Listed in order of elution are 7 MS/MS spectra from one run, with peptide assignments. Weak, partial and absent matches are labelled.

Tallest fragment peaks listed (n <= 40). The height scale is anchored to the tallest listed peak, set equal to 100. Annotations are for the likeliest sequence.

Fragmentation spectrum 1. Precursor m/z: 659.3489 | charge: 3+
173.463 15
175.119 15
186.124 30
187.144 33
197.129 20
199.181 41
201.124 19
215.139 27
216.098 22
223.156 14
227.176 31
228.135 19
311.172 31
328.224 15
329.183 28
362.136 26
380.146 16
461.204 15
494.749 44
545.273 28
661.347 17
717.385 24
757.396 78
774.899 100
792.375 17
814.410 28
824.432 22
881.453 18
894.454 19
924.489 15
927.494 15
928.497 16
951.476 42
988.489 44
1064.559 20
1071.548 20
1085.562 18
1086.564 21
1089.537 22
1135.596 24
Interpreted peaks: y1 (175.119), a2 (187.144), b2-H2O (197.129), b2 (215.139), TN internal (216.098), VGA internal (228.135), b3-H2O (311.172), b3 (329.183), y16++ (717.385), y8 (757.396), y17++ (774.899), y18++ (824.432), y19++ (881.453), y9 (894.454), y10 (951.476), y11 (1064.559), y12 (1135.596)
Ranking:
1. ITNVN[Deamidated]GGAIALGHPVGASGNR	confident

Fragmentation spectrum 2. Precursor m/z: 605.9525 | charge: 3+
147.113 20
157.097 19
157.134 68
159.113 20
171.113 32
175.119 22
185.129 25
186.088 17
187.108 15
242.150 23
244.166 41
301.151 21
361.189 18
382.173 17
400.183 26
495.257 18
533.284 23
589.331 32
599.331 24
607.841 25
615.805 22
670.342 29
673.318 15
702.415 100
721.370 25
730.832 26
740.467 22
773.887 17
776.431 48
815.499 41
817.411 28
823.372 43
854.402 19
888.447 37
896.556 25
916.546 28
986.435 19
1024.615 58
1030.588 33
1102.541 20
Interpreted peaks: b2 (171.113), y1 (175.119), VGQD internal (400.183), y4 (533.284), y11++ (615.805), y5 (670.342), y12++ (673.318), y13++ (730.832), y6 (817.411), y15++ (823.372), y7 (888.447), y9 (1102.541)
Ranking:
1. AVGQDDGADVAFHFNPR	confident

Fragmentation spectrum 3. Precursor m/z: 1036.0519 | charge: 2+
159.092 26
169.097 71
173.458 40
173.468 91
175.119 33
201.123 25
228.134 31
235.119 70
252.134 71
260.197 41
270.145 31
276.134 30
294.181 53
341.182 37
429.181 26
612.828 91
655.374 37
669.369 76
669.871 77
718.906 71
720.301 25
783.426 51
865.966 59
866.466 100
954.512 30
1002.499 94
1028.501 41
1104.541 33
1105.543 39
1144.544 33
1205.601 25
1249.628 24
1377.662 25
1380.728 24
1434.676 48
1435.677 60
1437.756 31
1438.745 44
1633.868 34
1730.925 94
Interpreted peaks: b3-H2O (252.134), b3 (270.145), b4 (341.182), y17++ (865.966), y17++ iso1 (866.466), y13 (1380.728), y14 (1437.756), y16 (1633.868), y17 (1730.925)
Ranking:
1. ATPAPPVGPALGQHGVNIVEF	probable

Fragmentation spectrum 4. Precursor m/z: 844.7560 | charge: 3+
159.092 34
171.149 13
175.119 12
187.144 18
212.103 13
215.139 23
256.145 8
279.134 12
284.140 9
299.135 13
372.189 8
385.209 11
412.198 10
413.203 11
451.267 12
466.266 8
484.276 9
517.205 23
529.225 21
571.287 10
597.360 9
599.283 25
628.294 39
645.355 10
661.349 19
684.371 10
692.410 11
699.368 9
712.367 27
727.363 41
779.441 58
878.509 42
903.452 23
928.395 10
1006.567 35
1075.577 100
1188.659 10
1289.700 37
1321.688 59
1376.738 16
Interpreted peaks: imm(W) (159.092), a2 (171.149), y1 (175.119), PN internal (212.103), WP-CO internal (256.145), WP internal (284.140), PNS internal (299.135), y3 (451.267), b7 (628.294), y10++ (661.349), y5 (692.410), a8 (699.368), b8 (727.363), y6 (779.441), y7 (878.509), y14++ (903.452), y8 (1006.567), y10 (1321.688)
Ranking:
1. VVGGEDAVPNSWPW[Dioxidation]QVSLQYLR	unlikely
2. VVGGEDAVPNSW[Dioxidation]PWQVSLQYLR	unlikely
The doubt is over which residue is modified.

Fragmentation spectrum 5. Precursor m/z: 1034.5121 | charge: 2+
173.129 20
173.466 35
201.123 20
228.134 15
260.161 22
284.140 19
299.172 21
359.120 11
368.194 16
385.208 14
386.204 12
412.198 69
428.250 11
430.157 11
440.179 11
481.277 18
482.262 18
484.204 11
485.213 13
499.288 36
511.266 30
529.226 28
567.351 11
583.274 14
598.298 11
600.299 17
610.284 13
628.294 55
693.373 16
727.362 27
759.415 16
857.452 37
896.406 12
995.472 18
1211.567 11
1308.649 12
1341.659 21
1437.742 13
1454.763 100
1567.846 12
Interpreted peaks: y2 (260.161), GGED internal (359.120), PWQ internal (412.198), y4-H2O (428.250), PNSW internal (485.213), PWQV internal (511.266), PWQVS internal (598.298), a7 (600.299), b7-H2O (610.284), b7 (628.294), b8 (727.362), y7 (857.452), b12 (1211.567), y11 (1341.659)
Ranking:
1. VVGGEDAVPNSWPWQVSLQ	possible

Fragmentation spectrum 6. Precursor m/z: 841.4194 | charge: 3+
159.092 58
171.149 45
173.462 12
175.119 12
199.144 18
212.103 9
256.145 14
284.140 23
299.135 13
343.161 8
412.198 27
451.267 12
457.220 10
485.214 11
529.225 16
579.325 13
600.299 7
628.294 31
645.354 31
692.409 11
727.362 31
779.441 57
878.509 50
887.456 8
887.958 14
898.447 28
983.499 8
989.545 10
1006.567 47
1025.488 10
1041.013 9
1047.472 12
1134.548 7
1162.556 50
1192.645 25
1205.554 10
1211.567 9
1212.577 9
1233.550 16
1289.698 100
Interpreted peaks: none
Ranking: not identified

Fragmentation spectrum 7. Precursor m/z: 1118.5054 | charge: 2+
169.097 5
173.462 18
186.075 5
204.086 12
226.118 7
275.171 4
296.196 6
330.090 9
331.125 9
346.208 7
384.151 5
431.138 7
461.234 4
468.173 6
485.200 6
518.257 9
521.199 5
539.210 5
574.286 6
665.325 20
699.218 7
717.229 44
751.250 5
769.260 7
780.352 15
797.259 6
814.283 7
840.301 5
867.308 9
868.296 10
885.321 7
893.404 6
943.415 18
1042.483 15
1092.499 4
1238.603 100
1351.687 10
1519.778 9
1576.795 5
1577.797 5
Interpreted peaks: PA internal (169.097), GPA internal (226.118), y2 (275.171), PVV internal (296.196), b2 (330.090), TDN internal (331.125), y3 (346.208), DNGP internal (384.151), b3 (431.138), y4 (461.234), y5 (518.257), PVVYD internal (574.286), y6 (665.325), b6-H2O (699.218), b6 (717.229), y7 (780.352), b7-NH3 (797.259), b7 (814.283), b8-H2O (867.308), b8-NH3 (868.296), b8 (885.321), y8 (943.415), y9 (1042.483), y11 (1238.603), y12 (1351.687), y14 (1519.778), y15 (1576.795), y15 iso1 (1577.797)
Ranking:
1. C[Pyro-carbamidomethyl]WTDNGPALPVVYDFGDAQK	unlikely
2. C[Pyro-carbamidomethyl]WTDNGPAIPVVYDFGDAQK	unlikely
The sequence fits with Ile and with Leu.

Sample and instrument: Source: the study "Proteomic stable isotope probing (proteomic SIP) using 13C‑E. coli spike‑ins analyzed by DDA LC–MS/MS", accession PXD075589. Benchmarking of proteomic stable isotope probing: peptides from E. coli grown with defined 13C enrichment (2%, 5%, 50%) were spiked into mouse fecal microbiome peptides at 10:1 or 100:1 ratios, in triplicate. The aim was to assess detection and atom% quantification of labeled peptides in a complex community background. Sample details: organism: mouse gut microbiome with Escherichia coli spike-in; material: feces peptides spiked with E. coli peptides; treatment: 13C-labeled E. coli peptide spike-in; dose: 2 atom% 13C. The peptides come from proteins digested with trypsin. MS2 spectra: HCD, acquired on Orbitrap Fusion.